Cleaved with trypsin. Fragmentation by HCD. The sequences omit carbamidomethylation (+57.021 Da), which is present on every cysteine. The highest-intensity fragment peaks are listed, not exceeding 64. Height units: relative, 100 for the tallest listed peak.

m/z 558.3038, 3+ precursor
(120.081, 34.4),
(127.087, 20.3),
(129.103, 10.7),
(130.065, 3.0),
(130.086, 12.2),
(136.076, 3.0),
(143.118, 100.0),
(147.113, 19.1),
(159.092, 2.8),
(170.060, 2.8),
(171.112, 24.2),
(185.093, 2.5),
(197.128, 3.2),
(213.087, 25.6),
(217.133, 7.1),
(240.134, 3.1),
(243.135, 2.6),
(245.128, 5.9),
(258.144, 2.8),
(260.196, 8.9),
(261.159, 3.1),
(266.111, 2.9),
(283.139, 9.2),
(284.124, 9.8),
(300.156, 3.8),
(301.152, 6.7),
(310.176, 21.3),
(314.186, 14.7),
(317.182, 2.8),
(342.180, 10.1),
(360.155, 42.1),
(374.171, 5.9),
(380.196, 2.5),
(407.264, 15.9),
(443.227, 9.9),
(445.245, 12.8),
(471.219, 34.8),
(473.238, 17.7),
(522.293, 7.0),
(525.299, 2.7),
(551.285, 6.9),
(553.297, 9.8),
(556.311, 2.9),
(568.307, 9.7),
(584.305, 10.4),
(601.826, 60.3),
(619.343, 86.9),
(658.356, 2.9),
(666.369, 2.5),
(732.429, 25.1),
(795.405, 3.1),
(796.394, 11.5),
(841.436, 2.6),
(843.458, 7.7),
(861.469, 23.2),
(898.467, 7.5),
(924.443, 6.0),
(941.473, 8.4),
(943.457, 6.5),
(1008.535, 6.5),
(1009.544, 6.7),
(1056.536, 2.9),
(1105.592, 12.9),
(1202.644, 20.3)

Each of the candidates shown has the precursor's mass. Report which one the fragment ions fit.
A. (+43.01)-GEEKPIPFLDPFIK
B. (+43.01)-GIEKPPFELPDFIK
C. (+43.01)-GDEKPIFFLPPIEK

(B)

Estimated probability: 98%
Peak annotations: 619.34 -> y5 | 601.83 -> y10++ | 360.16 -> internal PDF | 471.22 -> internal PPFE | 120.08 -> Imm-F | 213.09 -> internal PD | 732.43 -> y6 | 861.47 -> y7 | 310.18 -> y5++ | 1202.64 -> y10 | 147.11 -> y1 | 473.24 -> internal LPDF | 407.26 -> y3 | 1105.59 -> y9 | 130.09 -> y1-NH3 | 129.10 -> y1-H2O | 584.31 -> internal PPFEL | 342.18 -> internal PPF | 553.30 -> y9++ | 568.31 -> b5 | 260.20 -> y2 | 941.47 -> b8 | 843.46 -> y7-H2O | 217.13 -> internal PF-CO | 522.29 -> y4 | 551.29 -> b5-NH3 | 1009.54 -> y8 isotope | 1008.54 -> y8 | 924.44 -> b8-NH3 | 245.13 -> internal PF | 374.17 -> internal PFE | 240.13 -> internal EK-H2O | 261.16 -> internal FI | 795.41 -> b7-NH3 | 258.14 -> internal EK | 243.14 -> internal IE | 185.09 -> internal PD-CO